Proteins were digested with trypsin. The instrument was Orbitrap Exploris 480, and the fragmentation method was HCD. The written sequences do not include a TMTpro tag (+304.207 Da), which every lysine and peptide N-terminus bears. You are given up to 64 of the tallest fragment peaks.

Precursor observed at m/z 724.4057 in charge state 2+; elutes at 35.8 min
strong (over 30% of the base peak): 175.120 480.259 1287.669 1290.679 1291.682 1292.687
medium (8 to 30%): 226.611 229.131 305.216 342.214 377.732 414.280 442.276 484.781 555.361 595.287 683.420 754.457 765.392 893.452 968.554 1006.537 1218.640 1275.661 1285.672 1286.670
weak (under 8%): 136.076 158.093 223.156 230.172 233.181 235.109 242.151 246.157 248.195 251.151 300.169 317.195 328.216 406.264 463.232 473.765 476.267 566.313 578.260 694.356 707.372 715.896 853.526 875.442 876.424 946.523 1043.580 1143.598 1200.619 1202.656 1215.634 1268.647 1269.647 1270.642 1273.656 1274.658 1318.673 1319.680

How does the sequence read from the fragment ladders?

Precursor (2+) at m/z 724.4057: neutral mass 1446.797 Da.

y series read C-terminus first; origin at water plus a proton (19.018):
y1 175.120: +156.102 = R
y2 246.157: +71.037 = A
y3 317.195: +71.038 = A
y4 480.259: +163.064 = Y
y5 595.287: +115.028 = D
y6 694.356: +99.069 = V
y7 765.392: +71.036 = A
y8 893.452: +128.060 = Q
y9 1006.537: +113.085 = L/I
MH+ - last y ion: 441.27 = H with the terminal +304.21

b ladder, read from the N-terminal end, beginning with a proton (1.007):
b1 442.276: +441.269 = H with the terminal +304.21
b2 555.361: +113.085 = L/I
b3 683.420: +128.059 = Q
b4 754.457: +71.037 = A
b5 853.526: +99.069 = V
b6 968.554: +115.028 = D
b8 1202.656: +234.102 = maybe A + Y, or F + S, or H + P; order not shown
The whole peptide (MH+ - H2O) lies 227.14 above the last b ion, matching maybe A + R, or L/I + N, or Q + V; order not shown

The peptide that matches is HLQAVDYAAR, with a calculated mass of 1446.790 Da. Note that the steps do not separate L from I.

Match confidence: 99%
What each peak is: 136.076 (imm Y) | 158.093 (y1-NH3) | 175.120 (y1) | 229.131 (y2-NH3) | 235.109 (int. YA) | 242.151 (int. LQ) | 246.157 (y2) | 300.169 (y3-NH3) | 305.216 (cleaved tag) | 317.195 (y3) | 414.280 (a1) | 442.276 (b1) | 463.232 (y4-NH3) | 476.267 (b6-NH3²⁺) | 480.259 (y4) | 484.781 (b6²⁺) | 555.361 (b2) | 566.313 (b7²⁺) | 578.260 (y5-NH3) | 595.287 (y5) | 683.420 (b3) | 694.356 (y6) | 715.896 (precursor-NH3²⁺) | 754.457 (b4) | 765.392 (y7) | 853.526 (b5) | 875.442 (y8-H2O) | 876.424 (y8-NH3) | 893.452 (y8) | 968.554 (b6) | 1006.537 (y9) | 1202.656 (b8)